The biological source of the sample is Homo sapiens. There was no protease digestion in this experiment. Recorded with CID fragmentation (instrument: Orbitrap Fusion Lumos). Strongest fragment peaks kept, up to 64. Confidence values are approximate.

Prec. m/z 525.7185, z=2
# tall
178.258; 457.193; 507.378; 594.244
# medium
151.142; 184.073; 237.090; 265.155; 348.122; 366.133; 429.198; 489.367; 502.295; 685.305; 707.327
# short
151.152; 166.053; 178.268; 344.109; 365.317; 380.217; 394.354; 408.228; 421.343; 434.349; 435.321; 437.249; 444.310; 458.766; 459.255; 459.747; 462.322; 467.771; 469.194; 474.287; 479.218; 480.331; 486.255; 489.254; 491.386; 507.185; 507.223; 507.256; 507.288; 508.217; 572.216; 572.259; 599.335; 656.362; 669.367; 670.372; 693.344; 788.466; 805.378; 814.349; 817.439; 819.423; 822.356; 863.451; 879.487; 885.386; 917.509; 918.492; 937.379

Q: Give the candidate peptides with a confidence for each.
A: [Acetyl]-ADDIDIEAM[Oxidation]
How sure: high

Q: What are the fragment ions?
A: 166.053 is y1, 237.090 is y2, 344.109 is b3, 348.122 is y3-H2O, 366.133 is y3, 429.198 is a4, 457.193 is b4, 479.218 is y4, 572.216 is b5, 594.244 is y5, 685.305 is b6, 707.327 is y6, 814.349 is b7, 822.356 is y7, 885.386 is b8, 937.379 is y8

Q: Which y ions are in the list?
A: y1, y2, y3, y4, y5, y6, y7 and y8.

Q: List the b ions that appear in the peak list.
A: b3, b4, b5, b6, b7 and b8.